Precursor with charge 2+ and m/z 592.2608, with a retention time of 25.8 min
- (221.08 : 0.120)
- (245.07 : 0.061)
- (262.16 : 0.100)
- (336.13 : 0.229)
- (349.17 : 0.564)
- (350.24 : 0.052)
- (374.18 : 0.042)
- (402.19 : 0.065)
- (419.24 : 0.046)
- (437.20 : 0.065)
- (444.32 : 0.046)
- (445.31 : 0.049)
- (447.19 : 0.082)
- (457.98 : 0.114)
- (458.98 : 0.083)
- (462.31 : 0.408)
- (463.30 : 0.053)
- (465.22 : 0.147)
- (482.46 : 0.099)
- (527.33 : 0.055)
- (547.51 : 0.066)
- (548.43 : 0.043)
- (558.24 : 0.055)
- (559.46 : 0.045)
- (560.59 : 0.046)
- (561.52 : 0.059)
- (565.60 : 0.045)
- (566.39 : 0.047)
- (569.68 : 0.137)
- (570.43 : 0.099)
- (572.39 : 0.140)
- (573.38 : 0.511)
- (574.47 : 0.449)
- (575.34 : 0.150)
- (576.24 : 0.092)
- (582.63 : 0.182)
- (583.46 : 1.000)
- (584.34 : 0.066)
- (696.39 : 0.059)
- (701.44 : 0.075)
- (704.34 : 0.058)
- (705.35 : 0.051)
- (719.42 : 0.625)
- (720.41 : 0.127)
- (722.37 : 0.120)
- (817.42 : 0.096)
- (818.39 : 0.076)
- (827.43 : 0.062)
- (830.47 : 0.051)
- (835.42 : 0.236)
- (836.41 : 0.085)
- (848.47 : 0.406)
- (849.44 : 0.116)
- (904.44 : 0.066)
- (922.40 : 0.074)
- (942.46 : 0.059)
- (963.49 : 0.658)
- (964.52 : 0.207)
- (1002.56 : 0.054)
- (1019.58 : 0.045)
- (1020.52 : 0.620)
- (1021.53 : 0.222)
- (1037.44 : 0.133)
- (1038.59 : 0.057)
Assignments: 262.16 is y_2 +DK, 349.17 is y_3 +S, 462.31 is y_4 +L, 719.42 is y_6 +EQ, 848.47 is y_7 +E, 963.49 is y_8 +D, 482.46 is y_8^2+, 1020.52 is y_9 +G, 221.08 is b_2 +YG, 336.13 is b_3 +D, 465.22 is b_4 +E, 722.37 is b_6 +EQ, 835.42 is b_7 +L, 922.40 is b_8 +S, 1037.44 is b_9 +D, 245.07 is y_2-NH3, 444.32 is y_4-H2O, 445.31 is y_4-NH3, 572.39 is y_5-H2O, 573.38 is y_5-NH3, 701.44 is y_6-H2O, 830.47 is y_7-H2O, 1002.56 is y_9-H2O, 447.19 is b_4-H2O, 704.34 is b_6-H2O, 817.42 is b_7-H2O, 904.44 is b_8-H2O, 1019.58 is b_9-H2O, 437.20 is a_4, 583.46 is precursor-H2O^2+, 350.24 is y_3 M+1, 463.30 is y_4 M+1, 720.41 is y_6 M+1, 836.41 is b_7 M+1, 849.44 is y_7 M+1, 964.52 is y_8 M+1, 1021.53 is y_9 M+1, 1038.59 is b_9 M+1
Ranking:
- YGDEEQLSDK	99%
Mods: none
Chemical formula: C49H74N12O22
Mass error: +2.5 ppm
From protein: PhoH-like ATPase (SAMN02745229_03298, A0A1M6C7H3)
Species: Butyrivibrio fibrisolvens
Order taken from the database: E5-Q6

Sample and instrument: enzyme=trypsin. The fragments were produced by CID. Fragment tolerance: 0.5 m/z.